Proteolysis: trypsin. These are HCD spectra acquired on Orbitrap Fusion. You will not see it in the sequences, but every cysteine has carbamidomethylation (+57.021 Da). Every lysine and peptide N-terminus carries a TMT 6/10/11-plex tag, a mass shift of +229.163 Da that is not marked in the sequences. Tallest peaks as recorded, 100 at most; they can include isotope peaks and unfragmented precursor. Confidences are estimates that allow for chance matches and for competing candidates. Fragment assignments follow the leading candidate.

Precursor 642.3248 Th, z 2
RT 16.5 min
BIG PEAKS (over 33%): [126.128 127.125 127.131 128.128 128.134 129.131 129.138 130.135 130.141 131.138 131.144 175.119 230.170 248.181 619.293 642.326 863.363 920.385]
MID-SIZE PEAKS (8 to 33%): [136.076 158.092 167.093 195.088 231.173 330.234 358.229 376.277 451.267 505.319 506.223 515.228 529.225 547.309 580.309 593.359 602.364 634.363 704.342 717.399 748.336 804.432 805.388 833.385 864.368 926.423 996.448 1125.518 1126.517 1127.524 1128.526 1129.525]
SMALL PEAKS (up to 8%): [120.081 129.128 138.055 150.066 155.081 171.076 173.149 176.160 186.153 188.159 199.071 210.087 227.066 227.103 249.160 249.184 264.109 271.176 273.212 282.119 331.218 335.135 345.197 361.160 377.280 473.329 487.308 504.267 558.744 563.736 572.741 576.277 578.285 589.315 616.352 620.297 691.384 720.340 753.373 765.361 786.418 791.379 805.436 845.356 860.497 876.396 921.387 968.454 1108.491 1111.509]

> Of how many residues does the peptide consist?
Number of residues: 9.

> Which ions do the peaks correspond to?
175.119 → y1 +R
451.267 → y3 +YL
580.309 → y4 +E
926.423 → y8
358.229 → b1 +Q
589.315 → b4 +SGS
704.342 → b5 +D
833.385 → b6 +E
996.448 → b7 +Y
158.092 → y1-17
271.176 → y2-17
330.234 → a1
805.388 → a6
968.454 → a7
642.326 → p^2
136.076 → imm. Y
230.170 → tag ion
126.128 → tag reporter
127.125 → tag reporter
127.131 → tag reporter
128.128 → tag reporter
128.134 → tag reporter
129.128 → tag reporter
129.131 → tag reporter
129.138 → tag reporter
130.135 → tag reporter
130.141 → tag reporter
131.138 → tag reporter
131.144 → tag reporter
231.173 → tag ion M+1

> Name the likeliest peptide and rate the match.
QSGSDEYLR
Probability correct: 0.99

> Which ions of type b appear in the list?
b1, b4, b5, b6 and b7.

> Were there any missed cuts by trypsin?
None.

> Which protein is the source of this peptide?
Spermatogenesis-associated protein 2 (Spata2, Q66HP6), residues 28 to 36.